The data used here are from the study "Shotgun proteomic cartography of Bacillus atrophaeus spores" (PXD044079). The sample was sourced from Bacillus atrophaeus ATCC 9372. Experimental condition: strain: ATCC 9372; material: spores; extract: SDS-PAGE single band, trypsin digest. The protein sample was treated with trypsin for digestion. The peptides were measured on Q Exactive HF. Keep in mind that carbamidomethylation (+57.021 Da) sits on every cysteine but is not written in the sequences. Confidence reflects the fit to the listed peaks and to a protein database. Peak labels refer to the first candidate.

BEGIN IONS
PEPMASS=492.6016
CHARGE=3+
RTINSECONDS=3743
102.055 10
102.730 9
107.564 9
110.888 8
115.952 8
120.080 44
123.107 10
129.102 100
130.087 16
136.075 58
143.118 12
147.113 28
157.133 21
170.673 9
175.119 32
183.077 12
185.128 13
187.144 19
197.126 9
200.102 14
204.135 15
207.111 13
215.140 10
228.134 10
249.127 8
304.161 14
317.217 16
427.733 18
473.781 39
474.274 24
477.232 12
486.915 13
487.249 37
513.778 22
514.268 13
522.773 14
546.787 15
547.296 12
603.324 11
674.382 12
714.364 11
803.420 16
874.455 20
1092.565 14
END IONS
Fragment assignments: [(147.113, "y1 +K"), (674.382, "y5"), (803.420, "y6 +E"), (874.455, "y7 +A"), (1092.565, "y9 +AF"), (546.787, "y9++"), (603.324, "y10++ +I"), (200.102, "b2 +AQ"), (129.102, "y1-H2O"), (130.087, "y1-NH3"), (183.077, "b2-NH3"), (102.055, "immonium E"), (120.080, "immonium F")]
Interpretation: AQAIAFAEEERLK (99%)
Calculated monoisotopic mass: 1474.7780 Da | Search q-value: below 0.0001 | From protein: ATP phosphoribosyltransferase regulatory subunit (hisZ, A0ABN3ZGF4) | Residues: 341-353 | Measured neutral mass: 1474.783 Da | Stretches of unproven order: A1-Q2, A5-F6, E9-L12